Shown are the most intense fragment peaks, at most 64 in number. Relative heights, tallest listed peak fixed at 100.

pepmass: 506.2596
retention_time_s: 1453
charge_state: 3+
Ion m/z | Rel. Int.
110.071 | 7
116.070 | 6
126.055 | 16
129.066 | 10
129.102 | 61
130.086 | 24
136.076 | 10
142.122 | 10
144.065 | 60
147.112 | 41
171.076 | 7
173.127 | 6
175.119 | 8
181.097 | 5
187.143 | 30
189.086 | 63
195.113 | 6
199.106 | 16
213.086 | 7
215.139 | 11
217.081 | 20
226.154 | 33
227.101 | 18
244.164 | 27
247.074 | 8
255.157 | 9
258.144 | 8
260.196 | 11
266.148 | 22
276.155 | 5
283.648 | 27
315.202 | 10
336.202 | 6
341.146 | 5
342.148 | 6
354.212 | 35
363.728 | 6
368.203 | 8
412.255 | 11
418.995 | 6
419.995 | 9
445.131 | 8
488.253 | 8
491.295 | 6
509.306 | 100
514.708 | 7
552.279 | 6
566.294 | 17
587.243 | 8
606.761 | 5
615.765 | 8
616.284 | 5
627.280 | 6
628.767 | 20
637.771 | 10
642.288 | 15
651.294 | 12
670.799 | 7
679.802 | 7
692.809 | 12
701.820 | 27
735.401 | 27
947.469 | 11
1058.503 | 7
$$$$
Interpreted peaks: [(147.11, "y1 +K"), (244.16, "y2 +P"), (315.20, "y3 +A"), (412.26, "y4 +P"), (509.31, "y5 +P"), (255.16, "y5(2+)"), (735.40, "y7 +PE"), (368.20, "y7(2+)"), (217.08, "b2 +DT"), (129.10, "y1-H2O"), (130.09, "y1-NH3"), (226.15, "y2-H2O"), (1058.50, "y10-NH3"), (552.28, "b5-H2O"), (189.09, "a2"), (266.15, "PPA internal"), (341.15, "QPD internal"), (354.21, "PKQ internal"), (566.29, "PKQPD internal")]
Leading candidate: DTPKQPDPEPPAPK
Confidence: 99%
PTMs: none
Chemical formula: C67H105N17O23
Share of listed intensity explained: 51%
Bond coverage: 7 of 13
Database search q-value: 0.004
Protein: Uncharacterized protein (NITMOv2_0685, A0A0K2G822)
Residues: 3-16
Measured neutral mass: 1515.757 Da
Peptide ends: one end was not made by the enzyme

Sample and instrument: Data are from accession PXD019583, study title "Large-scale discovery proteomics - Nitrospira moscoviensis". The material is from Nitrospira moscoviensis. Experimental condition: run type: fraction series; strain: M-1; genome: NZ_CP011801.1; material: cells; medium: NOB mineral salts medium with nitrite; setting: membrane bioreactor, steady state; extract: soluble protein fraction, high pH reversed-phase fractionated; fraction: high pH fraction 2. Digestion of the proteins employed trypsin. MS/MS acquired on Q Exactive.